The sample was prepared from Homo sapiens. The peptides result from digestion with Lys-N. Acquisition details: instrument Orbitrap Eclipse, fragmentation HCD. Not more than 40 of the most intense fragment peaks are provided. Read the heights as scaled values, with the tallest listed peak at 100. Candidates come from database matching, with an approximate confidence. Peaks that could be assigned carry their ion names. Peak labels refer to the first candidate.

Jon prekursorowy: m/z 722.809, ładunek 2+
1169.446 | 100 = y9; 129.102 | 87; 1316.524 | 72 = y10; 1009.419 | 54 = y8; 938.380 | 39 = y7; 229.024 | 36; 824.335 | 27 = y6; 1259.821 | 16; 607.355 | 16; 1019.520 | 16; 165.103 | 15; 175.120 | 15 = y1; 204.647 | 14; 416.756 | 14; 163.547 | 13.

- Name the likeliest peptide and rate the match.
  KFC[+57.0215]ANTC[+57.0215]VEC[+57.0215]R, very high, 99%

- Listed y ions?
  y1, y6, y7, y8, y9 and y10.

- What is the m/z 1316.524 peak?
  m/z 1316.524 is labelled y10, which refers to the last 10 residues (FCANTCVECR), charge 1+.